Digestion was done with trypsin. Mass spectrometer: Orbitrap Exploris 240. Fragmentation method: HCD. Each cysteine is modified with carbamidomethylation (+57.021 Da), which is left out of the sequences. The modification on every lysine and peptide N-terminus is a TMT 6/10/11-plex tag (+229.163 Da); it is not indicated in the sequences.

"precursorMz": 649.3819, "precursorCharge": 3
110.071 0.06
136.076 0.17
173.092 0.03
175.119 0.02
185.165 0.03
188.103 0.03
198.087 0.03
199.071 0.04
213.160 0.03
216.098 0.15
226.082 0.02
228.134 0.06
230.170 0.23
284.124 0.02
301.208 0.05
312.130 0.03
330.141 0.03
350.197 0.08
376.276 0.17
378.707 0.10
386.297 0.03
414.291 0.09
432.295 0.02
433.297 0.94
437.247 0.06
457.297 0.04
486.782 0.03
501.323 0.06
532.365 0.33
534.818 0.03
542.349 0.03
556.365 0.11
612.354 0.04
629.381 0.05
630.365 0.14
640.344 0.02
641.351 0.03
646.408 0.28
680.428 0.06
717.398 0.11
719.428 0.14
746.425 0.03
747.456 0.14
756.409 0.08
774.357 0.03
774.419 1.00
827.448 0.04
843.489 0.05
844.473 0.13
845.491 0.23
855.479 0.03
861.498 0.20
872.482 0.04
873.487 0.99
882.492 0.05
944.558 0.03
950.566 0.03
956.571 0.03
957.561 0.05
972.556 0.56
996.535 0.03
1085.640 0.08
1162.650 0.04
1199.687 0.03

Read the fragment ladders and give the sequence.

The precursor appears at m/z 649.3819 with charge 3+; its neutral mass is 1945.124 Da.

y series (read from the C-terminus; start 19.018, water plus a proton):
y1 376.276: +357.258 = K(+229.16)
y2 433.297: +57.021 = G
y3 532.365: +99.068 = V
y4 646.408: +114.043 = N
y5 747.456: +101.048 = T
y6 861.498: +114.042 = N
The whole peptide (MH+) lies 1084.63 above the last y ion, matching an unread stretch

b ions: N-terminus first, starting mass one proton (1.007):
b1 301.208: +300.201 = A with the terminal +229.16
b2 414.291: +113.083 = L/I
b3 501.323: +87.032 = S
b4 630.365: +129.042 = E
b5 717.398: +87.033 = S
b6 774.419: +57.021 = G
b7 873.487: +99.068 = V
b8 972.556: +99.069 = V
b9 1085.640: +113.084 = L/I
b10 1199.687: +114.047 = N

Calculated mass 1945.125 Da; matched peptide AISESGVVINTNVGK. The ladders do not distinguish L from I.

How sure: almost certain
Labelled peaks:
  185.165 internal VI-CO
  188.103 internal NT-CO
  198.087 internal NT-H2O
  213.160 internal VI
  216.098 internal NT
  228.134 internal IN
  230.170 cleaved tag
  301.208 b1
  312.130 internal NTN-H2O
  330.141 internal NTN
  376.276 y1
  386.297 a2
  414.291 b2
  433.297 y2
  501.323 b3
  532.365 y3
  612.354 b4-H2O
  629.381 y4-NH3
  630.365 b4
  646.408 y4
  717.398 b5
  746.425 a6
  747.456 y5
  756.409 b6-H2O
  774.419 b6
  843.489 y6-H2O
  844.473 y6-NH3
  845.491 a7
  855.479 b7-H2O
  861.498 y6
  873.487 b7
  944.558 a8
  956.571 y7-H2O
  957.561 y7-NH3
  972.556 b8
  1085.640 b9
  1199.687 b10